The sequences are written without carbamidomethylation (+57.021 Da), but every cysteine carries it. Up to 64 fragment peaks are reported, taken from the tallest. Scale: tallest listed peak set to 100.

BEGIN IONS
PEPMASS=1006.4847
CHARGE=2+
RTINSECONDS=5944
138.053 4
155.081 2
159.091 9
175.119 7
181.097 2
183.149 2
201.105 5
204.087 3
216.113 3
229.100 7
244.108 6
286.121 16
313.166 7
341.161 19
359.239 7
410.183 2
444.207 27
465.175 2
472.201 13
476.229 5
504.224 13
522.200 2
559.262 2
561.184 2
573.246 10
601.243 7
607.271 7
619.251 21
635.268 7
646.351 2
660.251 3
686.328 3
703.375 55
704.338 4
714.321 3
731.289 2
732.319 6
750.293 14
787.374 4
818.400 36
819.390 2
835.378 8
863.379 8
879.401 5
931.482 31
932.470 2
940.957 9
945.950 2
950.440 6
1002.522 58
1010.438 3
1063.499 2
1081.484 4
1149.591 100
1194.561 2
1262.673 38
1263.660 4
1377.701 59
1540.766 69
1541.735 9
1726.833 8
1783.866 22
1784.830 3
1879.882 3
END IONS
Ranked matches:
  MPGWYDIFAIDGSAEALR (prob. 99%)
Formula: C92H134N22O27S; Mass error: +1.9 ppm; Share of listed intensity explained: 86%; Cleavages seen: 14 of 17; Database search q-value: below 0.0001; Protein: Acyl-protein thioesterase 1 (SMACR_05471, A0A8S8ZH91); Residues: 71-88; Residues the ladder does not order: S13-E15, A16-L17
Fragment annotation:
internal PG	155.081
Imm-W	159.091
y1	175.119
a2	201.105
internal GW-28	216.113
b2	229.100
internal GW	244.108
b3	286.121
internal PGW	341.161
y3	359.239
a4	444.207
internal WYD	465.175
b4	472.201
internal PGWY	504.224
internal GWYD	522.200
a5	607.271
internal PGWYD	619.251
b5	635.268
y6	646.351
y7	703.375
b6	750.293
y8	818.400
a7	835.378
b7	863.379
y9	931.482
y17(2+)	940.957
y10	1002.522
b8	1010.438
b9	1081.484
y11	1149.591
b10	1194.561
y12	1262.673
y13	1377.701
y14	1540.766
y15	1726.833
y16	1783.866

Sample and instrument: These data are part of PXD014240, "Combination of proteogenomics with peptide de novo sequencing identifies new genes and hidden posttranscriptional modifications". The sample was sourced from Sordaria macrospora. The sample: strain: R19027 (wild type); genotype: wild type; genome: PRJNA391581; material: mycelium; time: 7 days; medium: BMM liquid medium; method: trypsin digestion, pH 8. The protein sample was treated with trypsin for digestion.